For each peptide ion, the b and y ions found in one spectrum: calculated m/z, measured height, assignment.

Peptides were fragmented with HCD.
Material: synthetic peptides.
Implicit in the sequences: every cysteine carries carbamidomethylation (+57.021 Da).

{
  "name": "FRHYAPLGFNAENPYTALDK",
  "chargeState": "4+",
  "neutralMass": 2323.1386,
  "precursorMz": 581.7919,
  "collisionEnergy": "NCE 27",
  "msms": [[147.113, 10, "y1+"], [262.140, 8, "y2+"], [302.653, 6, "b4++"], [338.172, 23, "b5++"], [375.224, 6, "y3+"], [386.698, 9, "b6++"], [404.216, 53, "y7++"], [425.552, 5, "b11+++"], [441.236, 9, "b3+"], [443.240, 11, "b7++"], [446.261, 9, "y4+"], [461.237, 13, "y8++"], [471.751, 40, "b8++"], [545.285, 39, "b9++"], [547.309, 35, "y5+"], [602.307, 86, "b10++"], [604.299, 15, "b4+"], [618.299, 7, "y11++"], [637.825, 80, "b11++"], [675.336, 67, "b5+"], [702.346, 50, "b12++"], [710.372, 26, "y6+"], [759.368, 31, "b13++"], [807.425, 100, "y7+"], [885.473, 10, "b7+"], [921.468, 40, "y8+"], [942.494, 8, "b8+"], [1089.563, 6, "b9+"]]
}

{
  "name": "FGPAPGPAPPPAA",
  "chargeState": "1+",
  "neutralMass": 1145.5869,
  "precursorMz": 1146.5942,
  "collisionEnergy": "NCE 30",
  "msms": [[258.145, 9, "y3+"], [355.198, 24, "y4+"], [373.187, 2, "b4+"], [452.250, 100, "y5+"], [470.240, 9, "b5+"], [523.287, 4, "y6+"], [527.261, 6, "b6+"], [620.340, 3, "y7+"], [624.314, 2, "b7+"], [695.351, 25, "b8+"], [774.414, 43, "y9+"], [792.404, 7, "b9+"], [845.452, 2, "y10+"], [889.457, 4, "b10+"], [942.504, 4, "y11+"], [1057.547, 3, "b12+"]]
}

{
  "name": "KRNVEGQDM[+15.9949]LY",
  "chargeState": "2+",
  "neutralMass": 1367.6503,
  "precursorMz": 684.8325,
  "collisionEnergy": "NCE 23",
  "msms": [[182.081, 2, "y1+"], [285.203, 2, "b2+"], [295.165, 7, "y2+"], [442.201, 12, "y3+"], [464.236, 6, "b8++"], [498.315, 4, "b4+"], [537.753, 38, "b9++"], [557.228, 3, "y4+"], [594.296, 100, "b10++"], [627.357, 15, "b5+"], [742.308, 6, "y6+"], [812.437, 7, "b7+"], [871.350, 2, "y7+"], [927.464, 16, "b8+"], [1074.500, 5, "b9+"], [1240.563, 2, "y10+"]]
}

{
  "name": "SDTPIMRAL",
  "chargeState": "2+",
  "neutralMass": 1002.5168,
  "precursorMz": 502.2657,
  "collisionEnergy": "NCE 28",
  "msms": [[132.102, 6, "y1+"], [203.066, 25, "b2+"], [203.139, 4, "y2+"], [304.114, 13, "b3+"], [350.712, 73, "y6++"], [359.240, 7, "y3+"], [401.236, 20, "y7++"], [490.281, 27, "y4+"], [603.365, 24, "y5+"], [700.417, 100, "y6+"], [801.465, 11, "y7+"], [872.429, 1, "b8+"]]
}

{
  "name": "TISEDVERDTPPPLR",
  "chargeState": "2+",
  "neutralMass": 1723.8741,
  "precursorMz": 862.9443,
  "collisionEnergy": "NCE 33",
  "msms": [[175.119, 100, "y1+"], [215.139, 17, "b2+"], [302.171, 6, "b3+"], [385.256, 6, "y3+"], [476.272, 35, "y8++"], [482.309, 12, "y4+"], [546.241, 4, "b5+"], [579.361, 61, "y5+"], [590.328, 95, "y10++"], [622.294, 4, "b11++"], [647.841, 34, "y11++"], [680.409, 87, "y6+"], [712.362, 4, "y12++"], [719.346, 3, "b13++"], [755.878, 10, "y13++"], [795.436, 14, "y7+"], [812.420, 4, "y14++"], [930.453, 8, "b8+"], [1045.480, 79, "b9+"], [1146.527, 36, "b10+"], [1243.580, 4, "b11+"], [1550.770, 20, "b14+"]]
}

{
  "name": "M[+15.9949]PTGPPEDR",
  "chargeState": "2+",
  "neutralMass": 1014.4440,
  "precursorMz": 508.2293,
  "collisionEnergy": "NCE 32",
  "msms": [[175.119, 32, "y1+"], [245.095, 65, "b2+"], [258.624, 1, "y4++"], [290.146, 33, "y2+"], [307.151, 59, "y5++"], [335.661, 3, "y6++"], [346.143, 10, "b3+"], [386.185, 3, "y7++"], [403.165, 7, "b4+"], [419.188, 16, "y3+"], [434.712, 36, "y8++"], [500.217, 3, "b5+"], [516.241, 63, "y4+"], [613.294, 67, "y5+"], [670.315, 100, "y6+"], [726.313, 2, "b7+"], [771.363, 75, "y7+"], [841.340, 2, "b8+"], [868.416, 42, "y8+"]]
}

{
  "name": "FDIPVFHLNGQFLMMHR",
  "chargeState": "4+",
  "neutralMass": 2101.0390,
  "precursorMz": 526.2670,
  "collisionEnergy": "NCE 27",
  "msms": [[175.119, 4, "y1+"], [263.103, 33, "b2+"], [287.633, 3, "y4++"], [312.178, 5, "y2+"], [344.175, 4, "y5++"], [376.187, 6, "b3+"], [417.709, 5, "y6++"], [443.218, 15, "y3+"], [510.249, 2, "y8++"], [510.920, 4, "y12+++"], [543.943, 3, "y13+++"], [567.271, 2, "y9++"], [574.259, 35, "y4+"], [576.294, 100, "y14+++"], [613.988, 67, "y15+++"], [623.813, 4, "y10++"], [634.825, 3, "b11++"], [687.343, 14, "y5+"], [692.342, 7, "y11++"], [708.359, 3, "b12++"], [765.876, 14, "y12++"], [815.411, 5, "y13++"], [834.411, 8, "y6+"], [863.937, 19, "y14++"], [1268.642, 1, "b11+"]]
}

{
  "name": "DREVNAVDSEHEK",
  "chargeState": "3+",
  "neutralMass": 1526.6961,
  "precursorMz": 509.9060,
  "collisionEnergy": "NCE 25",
  "msms": [[147.113, 2, "y1+"], [276.155, 3, "y2+"], [307.648, 9, "b5++"], [315.148, 5, "y5++"], [343.167, 27, "b6++"], [372.662, 11, "y6++"], [392.701, 5, "b7++"], [401.178, 2, "b3+"], [413.214, 4, "y3+"], [422.196, 11, "y7++"], [450.215, 1, "b8++"], [457.714, 5, "y8++"], [500.246, 8, "b4+"], [514.736, 2, "y9++"], [542.257, 3, "y4+"], [614.289, 26, "b5+"], [626.781, 4, "b11++"], [629.289, 18, "y5+"], [685.326, 85, "b6+"], [691.303, 4, "b12++"], [744.316, 100, "y6+"], [784.395, 5, "b7+"], [843.384, 14, "y7+"], [899.422, 3, "b8+"], [914.421, 4, "y8+"]]
}

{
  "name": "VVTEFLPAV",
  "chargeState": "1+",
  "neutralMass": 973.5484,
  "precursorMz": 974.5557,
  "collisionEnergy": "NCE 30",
  "msms": [[199.144, 24, "b2+"], [286.176, 100, "y3+"], [300.192, 14, "b3+"], [399.260, 41, "y4+"], [429.234, 45, "b4+"], [576.303, 58, "b5+"], [689.387, 15, "b6+"]]
}

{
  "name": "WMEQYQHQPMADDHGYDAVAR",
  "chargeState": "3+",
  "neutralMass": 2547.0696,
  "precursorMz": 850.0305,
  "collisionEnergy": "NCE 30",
  "msms": [[175.119, 21, "y1+"], [318.127, 52, "b2+"], [416.262, 48, "y4+"], [444.720, 37, "y8++"], [447.170, 22, "b3+"], [502.233, 55, "y9++"], [531.289, 19, "y5+"], [559.747, 10, "y10++"], [566.237, 7, "b8++"], [575.228, 7, "b4+"], [595.265, 24, "y11++"], [694.352, 26, "y6+"], [709.312, 100, "y13++"], [751.373, 88, "y7+"], [841.871, 89, "y15++"], [888.432, 45, "y8+"], [905.900, 19, "y16++"], [927.870, 8, "b15++"], [987.432, 44, "y17++"], [1051.461, 22, "y18++"], [1115.982, 55, "y19++"], [1118.486, 25, "y10+"], [1131.468, 37, "b8+"], [1181.502, 8, "y20++"], [1189.523, 19, "y11+"], [1417.616, 59, "y13+"], [1545.675, 15, "y14+"]]
}